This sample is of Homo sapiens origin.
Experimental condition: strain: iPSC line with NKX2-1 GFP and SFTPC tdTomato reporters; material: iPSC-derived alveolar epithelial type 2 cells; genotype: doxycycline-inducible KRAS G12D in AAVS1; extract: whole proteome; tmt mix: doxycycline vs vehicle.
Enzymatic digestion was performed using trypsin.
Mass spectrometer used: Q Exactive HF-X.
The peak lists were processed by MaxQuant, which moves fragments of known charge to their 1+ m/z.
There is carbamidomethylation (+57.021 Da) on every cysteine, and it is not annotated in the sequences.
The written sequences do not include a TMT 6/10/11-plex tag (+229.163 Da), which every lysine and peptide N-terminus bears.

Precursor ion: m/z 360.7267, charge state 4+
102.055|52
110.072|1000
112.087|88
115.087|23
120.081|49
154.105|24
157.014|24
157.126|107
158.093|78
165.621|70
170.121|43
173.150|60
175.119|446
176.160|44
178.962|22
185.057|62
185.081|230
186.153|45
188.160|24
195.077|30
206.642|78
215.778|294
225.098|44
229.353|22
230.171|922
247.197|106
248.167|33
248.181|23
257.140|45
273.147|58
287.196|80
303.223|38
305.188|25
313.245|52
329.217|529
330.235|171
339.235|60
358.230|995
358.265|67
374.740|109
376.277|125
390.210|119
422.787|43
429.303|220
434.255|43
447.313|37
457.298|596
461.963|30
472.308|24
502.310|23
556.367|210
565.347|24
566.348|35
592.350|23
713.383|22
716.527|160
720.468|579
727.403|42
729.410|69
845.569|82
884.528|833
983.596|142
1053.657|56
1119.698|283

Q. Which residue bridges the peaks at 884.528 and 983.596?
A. The two peaks differ by 99.068; this matches valine (V), residue mass 99.068.

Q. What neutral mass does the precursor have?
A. 1438.878 Da. Working: subtract the proton mass 1.00728 from the m/z, then multiply by 4.

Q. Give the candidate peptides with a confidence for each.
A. QVVHKNTR
Conf.: 98%

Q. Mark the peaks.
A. 110.072 -> imm H | 358.230 -> b1 | 230.171 -> tag ion | 884.528 -> y5 | 457.298 -> b2 | 175.119 -> y1 | 429.303 -> a2 | 556.367 -> b3 | 330.235 -> a1 | 983.596 -> y6 | 390.210 -> y3 | 112.087 -> imm R-NH3 | 158.093 -> y1-NH3 | 434.255 -> y5-NH3++ | 472.308 -> KN internal

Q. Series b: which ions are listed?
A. b1, b2 and b3.

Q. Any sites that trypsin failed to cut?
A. 1: after K5.

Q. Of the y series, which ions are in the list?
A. y1, y3, y5 and y6.